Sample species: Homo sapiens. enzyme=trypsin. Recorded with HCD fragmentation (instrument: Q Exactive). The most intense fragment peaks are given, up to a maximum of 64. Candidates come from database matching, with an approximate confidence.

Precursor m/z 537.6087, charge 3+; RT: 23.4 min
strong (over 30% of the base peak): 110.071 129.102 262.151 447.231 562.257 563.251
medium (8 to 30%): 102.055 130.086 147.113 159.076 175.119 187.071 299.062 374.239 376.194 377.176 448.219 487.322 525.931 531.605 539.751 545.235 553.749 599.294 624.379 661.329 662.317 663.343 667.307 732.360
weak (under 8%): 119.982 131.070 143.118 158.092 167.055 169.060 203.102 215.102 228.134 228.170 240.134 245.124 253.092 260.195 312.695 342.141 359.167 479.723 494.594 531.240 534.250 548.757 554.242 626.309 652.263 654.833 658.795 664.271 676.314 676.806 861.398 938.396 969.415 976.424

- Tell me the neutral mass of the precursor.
  1609.804 Da, which is the difference m/z − 1.00728 multiplied by 3.

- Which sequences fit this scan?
  EGVKTENNDHINLK
Assignment confidence: 0.99

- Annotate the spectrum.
  102.06 (a1), 110.07 (Imm-H), 129.10 (y1-H2O), 130.09 (y1-NH3), 147.11 (y1), 159.08 (a2), 169.06 (b2-H2O), 187.07 (b2), 260.20 (y2), 312.70 (y5++), 374.24 (y3), 487.32 (y4), 494.59 (y13+++), 531.61 (precursor-H2O+++), 553.75 (b10-H2O++), 554.24 (b10-NH3++), 599.29 (y10++), 624.38 (y5), 626.31 (b6-H2O), 654.83 (y11-NH3++), 663.34 (y11++), 667.31 (b12-H2O++), 676.31 (b12++)